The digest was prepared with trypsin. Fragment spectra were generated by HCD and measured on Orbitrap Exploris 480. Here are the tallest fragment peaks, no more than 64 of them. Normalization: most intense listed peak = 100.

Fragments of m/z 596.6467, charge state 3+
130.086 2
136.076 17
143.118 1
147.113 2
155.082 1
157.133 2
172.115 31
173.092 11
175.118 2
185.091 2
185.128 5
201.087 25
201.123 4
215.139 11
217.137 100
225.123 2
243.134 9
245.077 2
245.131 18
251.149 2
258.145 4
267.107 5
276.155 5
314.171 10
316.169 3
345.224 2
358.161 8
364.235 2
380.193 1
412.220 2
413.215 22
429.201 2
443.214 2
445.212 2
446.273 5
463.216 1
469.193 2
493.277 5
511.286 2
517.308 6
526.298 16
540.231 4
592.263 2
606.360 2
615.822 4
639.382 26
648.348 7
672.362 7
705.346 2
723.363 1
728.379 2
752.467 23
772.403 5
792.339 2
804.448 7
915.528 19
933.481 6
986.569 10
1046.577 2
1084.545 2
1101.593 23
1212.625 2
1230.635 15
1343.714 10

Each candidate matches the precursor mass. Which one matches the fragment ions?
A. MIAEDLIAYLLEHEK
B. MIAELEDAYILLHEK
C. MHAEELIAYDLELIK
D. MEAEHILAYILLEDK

Choice B (MIAELEDAYILLHEK).

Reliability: 99%
Labelled peaks:
130.09: y1-NH3
136.08: immonium Y
147.11: y1
157.13: internal IA-CO
173.09: internal AE-CO
185.13: internal IA
201.09: internal AE
215.14: internal EL-CO
217.14: a2
225.12: internal EL-H2O
243.13: internal EL
245.08: internal ED
245.13: b2
251.15: internal LH
258.15: y2-H2O
267.11: internal HE
276.16: y2
314.17: internal IAE
316.17: b3
358.16: internal LED
364.24: internal LLH
380.19: internal LHE
413.22: y3
443.21: internal AELE
445.21: b4
463.22: internal DAYI
493.28: internal LLHE
526.30: y4
615.82: y10++
639.38: y5
672.36: y11++
752.47: y6
772.40: y13++
915.53: y7
986.57: y8
1101.59: y9
1212.63: y10-H2O
1230.64: y10
1343.71: y11